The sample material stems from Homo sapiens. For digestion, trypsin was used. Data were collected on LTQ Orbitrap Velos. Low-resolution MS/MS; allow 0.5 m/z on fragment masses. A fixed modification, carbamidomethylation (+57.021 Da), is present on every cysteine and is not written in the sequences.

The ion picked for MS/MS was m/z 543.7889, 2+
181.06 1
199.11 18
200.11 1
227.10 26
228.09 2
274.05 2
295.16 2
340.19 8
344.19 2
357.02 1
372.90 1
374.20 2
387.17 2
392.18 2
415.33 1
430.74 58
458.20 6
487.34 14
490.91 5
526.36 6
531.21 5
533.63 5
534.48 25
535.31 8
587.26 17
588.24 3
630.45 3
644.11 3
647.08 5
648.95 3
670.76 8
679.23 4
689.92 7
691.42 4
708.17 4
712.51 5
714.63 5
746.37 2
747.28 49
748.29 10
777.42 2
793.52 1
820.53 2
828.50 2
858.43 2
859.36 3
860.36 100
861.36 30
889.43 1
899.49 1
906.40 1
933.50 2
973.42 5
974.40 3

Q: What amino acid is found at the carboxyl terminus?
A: Arginine [R].

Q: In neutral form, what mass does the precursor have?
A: Mass (neutral) 1085.563 Da, computed as (m/z − 1.00728) × 2.

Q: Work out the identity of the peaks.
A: 181.06 (y1 +R[+6.0201]), 344.19 (y2 +Y), 458.20 (y3 +N), 587.26 (y4 +E), 747.28 (y5 +C), 374.20 (y5++), 860.36 (y6 +L), 430.74 (y6++), 973.42 (y7 +L), 487.34 (y7++), 227.10 (b2 +IL), 340.19 (b3 +L), 906.40 (b7), 199.11 (a2), 534.48 (precursor-H2O++), 588.24 (y4 13C), 748.29 (y5 13C), 861.36 (y6 13C), 974.40 (y7 13C)

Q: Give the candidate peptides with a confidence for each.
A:
1. ILLCENYR[+6.0201] (confidence 99%)

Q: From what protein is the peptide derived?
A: Probable helicase with zinc finger domain (HELZ, P42694), residues 860 to 867.

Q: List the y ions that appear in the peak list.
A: y1, y2, y3, y4, y5, y6 and y7.

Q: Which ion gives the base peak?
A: The ion observed at m/z 860.36 is y6. It represents the last 6 residues (LCENYR), charge 1+.